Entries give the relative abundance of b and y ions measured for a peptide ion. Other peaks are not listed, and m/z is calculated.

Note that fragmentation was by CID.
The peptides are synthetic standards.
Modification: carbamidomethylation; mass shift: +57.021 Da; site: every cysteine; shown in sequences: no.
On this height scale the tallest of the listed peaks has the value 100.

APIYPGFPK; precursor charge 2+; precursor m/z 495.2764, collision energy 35
147.113  1 y1
169.097  7 b2
224.631  1 y4 2+
244.166  5 y2
273.158  2 y5 2+
282.181  8 b3
354.689  1 y6 2+
391.234  1 y3
411.231  4 y7 2+
445.245  15 b4
448.255  2 y4
459.758  100 y8 2+
542.297  1 b5
545.308  55 y5
599.319  1 b6
708.372  40 y6
746.387  7 b7
821.456  31 y7
843.440  1 b8
918.508  1 y8

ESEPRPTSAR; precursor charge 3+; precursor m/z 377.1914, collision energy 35
167.098  1 y3 2+
175.119  3 y1
217.082  1 b2
246.156  1 y2
266.148  15 y5 2+
300.143  4 b5 2+
333.188  6 y3
344.198  18 y6 2+
346.124  2 b3
392.725  100 y7 2+
399.193  1 b7 2+
434.236  1 y4
443.177  1 b4
457.246  7 y8 2+
478.228  2 b9 2+
500.762  1 y9 2+
531.289  5 y5
599.278  1 b5
955.448  1 b9

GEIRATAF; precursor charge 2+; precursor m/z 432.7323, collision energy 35
166.086  57 y1
187.071  9 b2
237.123  30 y2
264.150  1 b5 2+
283.158  1 y5 2+
300.155  10 b3
314.674  1 b6 2+
338.171  3 y3
339.700  3 y6 2+
350.193  13 b7 2+
404.222  1 y7 2+
409.208  16 y4
456.257  7 b4
527.294  7 b5
565.309  15 y5
628.341  42 b6
678.393  21 y6
699.378  100 b7

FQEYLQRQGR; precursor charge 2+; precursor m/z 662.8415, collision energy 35
232.140  6 y2
276.134  33 b2
322.683  1 y5 2+
360.199  22 y3
379.225  2 y6 2+
405.177  20 b3
460.757  100 y7 2+
483.246  1 b7 2+
516.300  12 y4
525.278  16 y8 2+
547.275  1 b8 2+
568.240  10 b4
589.307  12 y9 2+
644.359  10 y5
681.324  6 b5
757.443  4 y6
809.383  3 b6
920.506  5 y7
965.484  16 b7
1049.549  5 y8
1093.542  6 b8
1150.564  18 b9
1177.607  1 y9

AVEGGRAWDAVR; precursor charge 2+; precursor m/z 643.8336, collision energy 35
274.187  1 y2
300.155  1 b3
321.172  1 b7 2+
345.224  68 y3
357.177  1 b4
359.188  1 y6 2+
414.198  1 b5
414.212  1 b8 2+
437.238  1 y7 2+
460.251  4 y4
465.749  1 y8 2+
471.725  1 b9 2+
494.260  40 y9 2+
507.244  1 b10 2+
556.778  1 b11 2+
558.781  2 y10 2+
570.299  5 b6
608.315  1 y11 2+
646.331  1 y5
717.368  11 y6
827.416  3 b8
873.469  1 y7
930.490  1 y8
942.443  100 b9
987.512  1 y9
1013.480  7 b10
1112.548  15 b11
1116.554  1 y10

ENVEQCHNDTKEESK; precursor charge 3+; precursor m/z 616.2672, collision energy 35
182.097  1 y3 2+
234.145  44 y2
244.093  5 b2
310.666  2 y5 2+
343.161  3 b3
361.190  100 y6 2+
363.187  4 y3
418.703  3 y7 2+
449.180  1 b7 2+
472.204  2 b4
475.725  11 y8 2+
492.230  10 y4
544.254  16 y9 2+
563.715  4 b9 2+
620.325  2 y5
624.270  33 y10 2+
678.286  1 b11 2+
688.299  44 y11 2+
721.373  9 y6
742.807  4 b12 2+
752.820  85 y12 2+
760.293  1 b6
802.354  55 y13 2+
807.328  43 b13 2+
836.400  2 y7
850.844  15 b14 2+
859.376  2 y14 2+
897.352  1 b7
950.443  2 y8
1011.395  1 b8
1087.501  1 y9
1126.422  3 b9
1227.469  1 b10
1247.532  1 y10

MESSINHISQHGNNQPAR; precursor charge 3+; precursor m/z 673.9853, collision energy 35
236.137  1 y4 2+
246.156  1 y2
261.090  7 b2
343.209  5 y3
348.122  2 b3
350.180  1 y6 2+
378.691  1 y7 2+
400.174  1 b7 2+
435.154  1 b4
447.220  10 y8 2+
471.267  3 y4
500.232  1 b9 2+
511.250  1 y9 2+
548.238  3 b5
554.766  14 y10 2+
564.261  1 b10 2+
585.310  4 y5
611.308  9 y11 2+
632.791  6 b11 2+
661.301  7 b12 2+
662.281  20 b6
679.837  2 y12 2+
699.353  4 y6
718.323  3 b13 2+
736.859  27 y13 2+
756.375  18 y7
775.344  2 b14 2+
793.401  11 y14 2+
799.340  3 b7
839.374  7 b15 2+
880.433  100 y16 2+
887.900  1 b16 2+
893.434  6 y8
912.424  4 b8
923.418  4 b17 2+
999.456  2 b9
1021.492  1 y9
1108.524  5 y10
1127.515  3 b10
1221.608  1 y11
1264.574  1 b11
1321.595  1 b12
1358.667  1 y12
1472.710  1 y13
1585.794  1 y14

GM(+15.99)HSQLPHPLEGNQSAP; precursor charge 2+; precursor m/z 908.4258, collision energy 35
342.123  1 b3
402.198  1 y4
429.155  1 b4
501.235  1 b9 2+
557.214  2 b5
573.263  1 y6
622.298  1 b11 2+
630.323  1 y12 2+
670.298  8 b6
694.352  1 y13 2+
702.305  1 y7
737.868  1 y14 2+
767.350  1 b7
771.860  7 b14 2+
806.397  11 y15 2+
815.376  13 b15 2+
815.389  13 y8
850.894  100 b16 2+
879.915  1 y16 2+
912.442  1 y9
1001.462  1 b9
1049.501  1 y10
1114.546  3 b10
1146.554  12 y11
1243.589  6 b11
1259.638  5 y12
1300.610  1 b12
1387.696  1 y13
1414.653  1 b13
1474.729  4 y14
1611.787  1 y15
1629.744  1 b15

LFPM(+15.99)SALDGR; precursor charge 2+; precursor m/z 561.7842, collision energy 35
175.119  1 y1
232.140  3 y2
261.160  3 b2
266.148  1 y5 2+
347.167  1 y3
358.213  1 b3
383.182  1 y7 2+
431.708  100 y8 2+
460.251  1 y4
505.242  3 y9 2+
505.248  3 b4
531.289  1 y5
592.280  1 b5
618.321  2 y6
663.317  1 b6
765.356  1 y7
776.401  1 b7
862.409  15 y8
891.428  1 b8
948.450  1 b9
1009.477  1 y9